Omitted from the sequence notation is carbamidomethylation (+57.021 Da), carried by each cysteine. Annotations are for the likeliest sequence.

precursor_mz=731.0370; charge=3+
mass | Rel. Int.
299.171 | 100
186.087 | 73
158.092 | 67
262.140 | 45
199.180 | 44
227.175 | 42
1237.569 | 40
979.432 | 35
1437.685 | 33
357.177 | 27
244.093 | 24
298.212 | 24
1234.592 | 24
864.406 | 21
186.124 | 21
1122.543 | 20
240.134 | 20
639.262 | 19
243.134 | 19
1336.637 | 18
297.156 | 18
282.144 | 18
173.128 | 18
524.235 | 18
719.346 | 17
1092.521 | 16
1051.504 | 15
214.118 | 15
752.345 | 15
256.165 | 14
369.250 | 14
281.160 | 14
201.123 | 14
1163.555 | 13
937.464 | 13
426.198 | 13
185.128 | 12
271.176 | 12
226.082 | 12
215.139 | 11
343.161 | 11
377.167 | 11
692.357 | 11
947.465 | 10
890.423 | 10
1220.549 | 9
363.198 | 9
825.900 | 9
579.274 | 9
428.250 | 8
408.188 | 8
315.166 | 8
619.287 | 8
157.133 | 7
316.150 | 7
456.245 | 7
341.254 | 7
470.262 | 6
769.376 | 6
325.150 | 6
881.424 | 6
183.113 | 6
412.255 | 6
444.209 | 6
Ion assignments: 262.14 = y2, 377.17 = y3, 524.24 = y4, 639.26 = y5, 752.35 = y6, 937.46 = y8, 1051.50 = y9, 1122.54 = y10, 1237.57 = y11, 619.29 = y11 2+, 1336.64 = y12, 1437.69 = y13, 719.35 = y13 2+, 825.90 = y15 2+, 890.42 = y16 2+, 186.09 = b2, 299.17 = b3, 412.26 = b4, 1220.55 = y11-NH3, 881.42 = y16-H2O 2+, 281.16 = b3-H2O, 282.14 = b3-NH3, 158.09 = a2, 271.18 = a3, 157.13 = internal AL-CO, 173.13 = internal VT-CO, 183.11 = internal VT-H2O, 185.13 = internal AL, 186.12 = internal GK, 199.18 = internal LL-CO, 201.12 = internal VT, 214.12 = internal NV, 215.14 = internal LE-CO, 226.08 = internal EN-H2O, 227.18 = internal LL, 243.13 = internal LE, 244.09 = internal EN, 297.16 = internal NVT-H2O, 298.21 = internal ALL, 315.17 = internal NVT, 316.15 = internal TVD, 325.15 = internal ENV-H2O, 343.16 = internal ENV, 357.18 = internal LEN, 444.21 = internal ENVT, 456.25 = internal LENV, 470.26 = internal LLEN
Top candidate: NALLENVTVDANGKIDFDDK
Conf.: 0.99
Could also be: nothing close
Modifications: none; Molecular formula: C94H151N25O35; Precursor error: +4.0 ppm; Matched intensity: 80%; Cleavages seen: 15 of 19; Organism: Roseburia intestinalis; Precursor neutral mass: 2190.089 Da; Order not shown by the fragments: N1-A2, N6-V7, G13-K14, D19-K20

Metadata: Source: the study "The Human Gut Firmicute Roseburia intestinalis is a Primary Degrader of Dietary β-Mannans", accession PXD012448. Origin (species): Roseburia intestinalis L1-82. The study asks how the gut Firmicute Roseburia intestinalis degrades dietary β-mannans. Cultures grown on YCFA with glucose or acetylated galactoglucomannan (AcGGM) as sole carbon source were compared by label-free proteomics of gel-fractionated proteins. Conditions of this sample: strain: L1-82; genome: PRJNA30005; medium: YCFA with 0.5% acetylated galactoglucomannan; time: mid-exponential phase. Proteolysis was carried out with trypsin. These are HCD spectra acquired on Q Exactive.